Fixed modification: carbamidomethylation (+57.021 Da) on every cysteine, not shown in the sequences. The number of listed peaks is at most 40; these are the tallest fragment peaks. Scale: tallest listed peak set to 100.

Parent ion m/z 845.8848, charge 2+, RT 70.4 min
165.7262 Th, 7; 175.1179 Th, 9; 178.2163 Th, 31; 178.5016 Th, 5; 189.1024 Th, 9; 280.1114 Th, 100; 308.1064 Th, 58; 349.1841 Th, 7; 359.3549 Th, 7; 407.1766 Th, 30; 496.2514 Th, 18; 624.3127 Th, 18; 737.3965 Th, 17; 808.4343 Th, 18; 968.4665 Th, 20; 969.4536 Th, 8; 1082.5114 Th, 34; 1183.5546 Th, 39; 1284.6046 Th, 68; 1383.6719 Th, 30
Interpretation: CFVTTNCALQFSSR - confident
Modified residues: only the fixed ones | Calculated mass: 1689.7603 Da | Explained intensity: 87% | Backbone bonds with an ion: 11 of 13 | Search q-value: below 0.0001 | Organism: Homo sapiens | Neutral mass: 1689.755 Da | Order not shown by the fragments: C1-F2
Annotation: 175.1179 (y1) | 280.1114 (a2) | 308.1064 (b2) | 349.1841 (y3) | 407.1766 (b3) | 496.2514 (y4) | 624.3127 (y5) | 737.3965 (y6) | 808.4343 (y7) | 968.4665 (y8) | 1082.5114 (y9) | 1183.5546 (y10) | 1284.6046 (y11) | 1383.6719 (y12)

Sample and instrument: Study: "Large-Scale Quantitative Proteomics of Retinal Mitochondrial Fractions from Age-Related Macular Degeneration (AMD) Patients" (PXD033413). Source organism: Homo sapiens. Sample details: material: retinal pigment epithelium, organelle-enriched fraction; clinical group: early AMD (Minnesota Grading System stage 2). The proteins underwent trypsin digestion. The mass spectrometer was Orbitrap Fusion Lumos.